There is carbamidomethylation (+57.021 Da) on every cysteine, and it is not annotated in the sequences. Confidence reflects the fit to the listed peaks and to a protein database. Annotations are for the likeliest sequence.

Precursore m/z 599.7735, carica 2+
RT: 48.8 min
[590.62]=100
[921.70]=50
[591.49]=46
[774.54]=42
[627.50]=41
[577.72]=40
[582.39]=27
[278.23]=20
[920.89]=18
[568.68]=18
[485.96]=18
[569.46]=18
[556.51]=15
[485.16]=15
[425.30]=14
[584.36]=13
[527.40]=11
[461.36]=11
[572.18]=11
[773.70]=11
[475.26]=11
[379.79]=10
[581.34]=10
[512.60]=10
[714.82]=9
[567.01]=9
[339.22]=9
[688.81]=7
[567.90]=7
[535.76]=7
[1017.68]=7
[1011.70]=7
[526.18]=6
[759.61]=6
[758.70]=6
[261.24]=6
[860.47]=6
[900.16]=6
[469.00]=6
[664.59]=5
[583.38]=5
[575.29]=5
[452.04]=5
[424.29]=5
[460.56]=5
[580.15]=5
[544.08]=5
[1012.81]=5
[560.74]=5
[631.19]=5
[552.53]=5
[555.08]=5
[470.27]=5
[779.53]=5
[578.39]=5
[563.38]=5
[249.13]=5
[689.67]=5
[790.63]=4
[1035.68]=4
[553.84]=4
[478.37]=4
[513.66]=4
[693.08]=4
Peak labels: 261.24 (b2-17), 278.23 (b2), 339.22 (y3), 425.30 (b3), 461.36 (y7(2+)), 572.18 (b4), 590.62 (precursor-18(2+)), 627.50 (y5), 774.54 (y6), 860.47 (b6), 921.70 (y7), 1017.68 (y8-18), 1035.68 (y8)
Leading candidate: YNFFCQGTR[Label:13C(6)]
How sure: almost certain
Other possibilities: n/a
Modifications: a heavy SILAC label on R9; Error: -0.7 ppm; Matched intensity: 40%; Bond coverage: 5 of 8; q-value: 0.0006; Taxon: Mus musculus; Precursor neutral mass: 1197.532 Da; Order not shown by the fragments: C5-Q6, G7-R9

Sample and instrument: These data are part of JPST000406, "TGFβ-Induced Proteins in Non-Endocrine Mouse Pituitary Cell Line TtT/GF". The sample under study is from Mus musculus. Sample conditions: strain: TtT/GF; material: cultured cells; silac mix: vehicle (light) and SB431542 TGFβ receptor I inhibitor (heavy); fraction: fraction 15. Proteolytic enzyme: trypsin. Analysis was carried out on LTQ Orbitrap. Fragment masses are of low resolution, good to about 0.5 m/z.